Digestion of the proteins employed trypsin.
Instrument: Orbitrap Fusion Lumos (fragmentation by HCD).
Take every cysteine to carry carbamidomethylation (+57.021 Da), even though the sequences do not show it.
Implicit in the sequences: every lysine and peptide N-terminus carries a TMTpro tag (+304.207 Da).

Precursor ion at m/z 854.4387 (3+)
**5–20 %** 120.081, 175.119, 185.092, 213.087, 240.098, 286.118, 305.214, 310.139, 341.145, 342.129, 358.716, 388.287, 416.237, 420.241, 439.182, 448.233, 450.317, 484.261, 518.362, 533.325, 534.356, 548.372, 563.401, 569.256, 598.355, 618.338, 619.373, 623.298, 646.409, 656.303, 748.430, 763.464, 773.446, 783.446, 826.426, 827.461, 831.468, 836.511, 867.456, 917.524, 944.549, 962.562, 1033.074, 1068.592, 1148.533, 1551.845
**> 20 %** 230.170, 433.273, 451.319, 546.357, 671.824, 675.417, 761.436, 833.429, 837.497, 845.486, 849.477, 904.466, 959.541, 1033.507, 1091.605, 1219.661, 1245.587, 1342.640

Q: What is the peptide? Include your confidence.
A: QIW(+15.99)TLEQPPDEAGSAAVCLR (confidence 0.90)

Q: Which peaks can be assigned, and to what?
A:
175.119 y1
448.233 y3
618.338 y5
833.429 y8
904.466 y9
1033.507 y10
1148.533 y11
1245.587 y12
623.298 y12 2+
1342.640 y13
671.824 y13 2+
433.273 b1
546.357 b2
748.430 b3
849.477 b4
962.562 b5
1091.605 b6
1219.661 b7
831.468 b4-H2O
944.549 b5-H2O
518.362 a2
185.092 internal PD-CO
213.087 internal PD
310.139 internal PPD
342.129 internal PDE
439.182 internal PPDE
305.214 tag ion

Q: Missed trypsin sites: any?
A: No missed sites.

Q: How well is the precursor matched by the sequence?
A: Taking 854.4378 as the calculated m/z, the error equals +1.0 ppm.